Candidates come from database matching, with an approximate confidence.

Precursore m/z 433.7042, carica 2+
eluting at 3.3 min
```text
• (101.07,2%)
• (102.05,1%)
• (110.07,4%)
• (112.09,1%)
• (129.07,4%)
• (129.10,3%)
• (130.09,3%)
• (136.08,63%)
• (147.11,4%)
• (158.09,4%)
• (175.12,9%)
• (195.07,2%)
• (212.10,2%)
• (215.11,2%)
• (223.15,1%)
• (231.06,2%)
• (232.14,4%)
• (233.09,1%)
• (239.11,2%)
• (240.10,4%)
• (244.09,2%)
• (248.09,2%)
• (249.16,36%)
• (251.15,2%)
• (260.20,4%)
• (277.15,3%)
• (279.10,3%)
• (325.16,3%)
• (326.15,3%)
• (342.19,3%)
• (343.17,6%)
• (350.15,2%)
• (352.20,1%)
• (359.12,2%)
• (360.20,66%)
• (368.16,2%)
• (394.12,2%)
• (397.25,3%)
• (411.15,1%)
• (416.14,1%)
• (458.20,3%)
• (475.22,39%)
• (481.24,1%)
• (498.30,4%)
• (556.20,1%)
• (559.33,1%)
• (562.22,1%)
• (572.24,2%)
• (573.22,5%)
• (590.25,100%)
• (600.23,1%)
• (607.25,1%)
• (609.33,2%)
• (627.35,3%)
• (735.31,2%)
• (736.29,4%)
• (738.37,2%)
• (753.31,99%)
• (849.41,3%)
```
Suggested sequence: IYDDQGR
Chance of being right: 99%
Runners-up: none close
Chemical formula: C36H55N11O14; Calculated mass: 865.3930 Da; Precursor mass error: +1.0 ppm; Bonds covered: 6 of 6; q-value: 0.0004
Matched peaks: 101.07 imm Q, 112.09 imm R-NH3, 136.08 imm Y, 158.09 y_1-NH3, 175.12 y_1, 215.11 y_2-NH3, 231.06 int. DD, 232.14 y_2, 244.09 int. DQ, 249.16 a_2, 277.15 b_2, 279.10 int. YD, 342.19 y_3-H2O, 343.17 y_3-NH3, 359.12 int. DDQ, 360.20 y_3, 368.16 y_6-H2O++, 394.12 int. YDD, 416.14 int. DDQG, 458.20 y_4-NH3, 475.22 y_4, 572.24 y_5-H2O, 573.22 y_5-NH3, 590.25 y_5, 735.31 y_6-H2O, 736.29 y_6-NH3, 753.31 y_6

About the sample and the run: Deep-scale proteomes of cell line models used in SARS-CoV-2 research (Calu-3, Caco-2, ACE2-transfected A549, Vero E6) and proteome changes upon viral infection of Vero E6 cells, reanalysed here. The sample was digested using trypsin. Data were collected on Orbitrap Fusion Lumos.